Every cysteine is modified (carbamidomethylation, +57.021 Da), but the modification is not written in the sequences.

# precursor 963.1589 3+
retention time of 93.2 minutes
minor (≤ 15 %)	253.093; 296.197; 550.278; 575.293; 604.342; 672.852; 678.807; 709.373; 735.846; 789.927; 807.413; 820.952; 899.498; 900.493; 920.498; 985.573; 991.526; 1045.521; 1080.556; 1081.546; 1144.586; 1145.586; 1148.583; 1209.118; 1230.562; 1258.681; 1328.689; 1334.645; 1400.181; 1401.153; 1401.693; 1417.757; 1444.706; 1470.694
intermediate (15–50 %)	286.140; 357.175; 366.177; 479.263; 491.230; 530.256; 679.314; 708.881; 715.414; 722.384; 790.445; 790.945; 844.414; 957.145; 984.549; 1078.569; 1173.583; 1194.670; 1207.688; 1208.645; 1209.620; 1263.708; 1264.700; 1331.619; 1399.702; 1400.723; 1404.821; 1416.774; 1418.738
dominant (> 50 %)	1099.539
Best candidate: DHILPPTTICPVVLTMPSAGASVPEER, probability 90%
Molecular formula: C126H207N33O40S2 | Monoisotopic mass: 2886.4620 Da | Intensity explained: 30% | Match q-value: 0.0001 | From protein: Diacylglycerol kinase beta (Dgkb, Q6NS52) | Neutral mass: 2886.455 Da | Residues whose order the peaks leave open: D1-H2, P5-C10, P11-V12, P17-A19, G20-V23, P24-R27
Fragment annotation: b2 (253.093) | internal-PVV (296.197) | b3 (366.177) | b4 (479.263) | y4 (530.256) | y11++ (550.278) | b12++ (672.852) | b13++ (722.384) | y8 (844.414) | prec-H2O+++ (957.145) | y11 (1099.539) | b10 (1148.583) | y12 (1230.562) | y13 (1331.619) | y14 (1444.706)

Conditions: The sample was obtained from Mus musculus. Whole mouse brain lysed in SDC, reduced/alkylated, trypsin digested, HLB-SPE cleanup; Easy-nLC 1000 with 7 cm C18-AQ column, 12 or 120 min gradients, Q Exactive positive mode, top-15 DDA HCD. Conditions of this sample: material: brain tryptic digest; dose: 100 ng peptide injected. Enzyme: trypsin. The measurements used Q Exactive as the mass spectrometer and HCD for fragmentation.